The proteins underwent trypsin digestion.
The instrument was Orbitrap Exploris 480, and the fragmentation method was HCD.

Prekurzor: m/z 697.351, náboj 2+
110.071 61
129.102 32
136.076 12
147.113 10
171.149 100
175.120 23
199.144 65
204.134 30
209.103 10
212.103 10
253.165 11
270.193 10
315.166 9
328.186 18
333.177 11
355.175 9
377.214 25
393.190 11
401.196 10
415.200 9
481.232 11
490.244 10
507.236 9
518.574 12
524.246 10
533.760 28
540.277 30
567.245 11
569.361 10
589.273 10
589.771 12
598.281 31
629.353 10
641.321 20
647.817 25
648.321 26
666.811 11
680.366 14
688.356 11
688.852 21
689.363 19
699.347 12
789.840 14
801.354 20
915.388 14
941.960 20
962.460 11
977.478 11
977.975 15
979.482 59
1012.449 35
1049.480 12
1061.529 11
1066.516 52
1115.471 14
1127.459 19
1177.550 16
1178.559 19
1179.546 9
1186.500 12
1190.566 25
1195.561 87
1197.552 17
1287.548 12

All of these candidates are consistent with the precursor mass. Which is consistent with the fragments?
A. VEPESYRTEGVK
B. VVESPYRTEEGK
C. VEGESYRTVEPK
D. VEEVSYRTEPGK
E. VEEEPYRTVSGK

VVESPYRTEEGK, option B. Matched b and y ions per candidate: 3 for A, 14 for B, 2 for C, 4 for D and 4 for E.

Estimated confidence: 99%
What each peak is:
- 147.113: y1
- 204.134: y2
- 333.177: y3
- 979.482: y8
- 490.244: y8++
- 1066.516: y9
- 533.760: y9++
- 1195.561: y10
- 598.281: y10++
- 647.817: y11++
- 199.144: b2
- 328.186: b3
- 1061.529: b9
- 1190.566: b10
- 129.102: y1-H2O
- 315.166: y3-H2O
- 962.460: y8-NH3
- 1049.480: y9-NH3
- 1177.550: y10-H2O
- 589.273: y10-H2O++
- 589.771: y10-NH3++
- 171.149: a2
- 136.076: Imm-Y
- 648.321: y11++ iso1
- 1178.559: y10-H2O iso1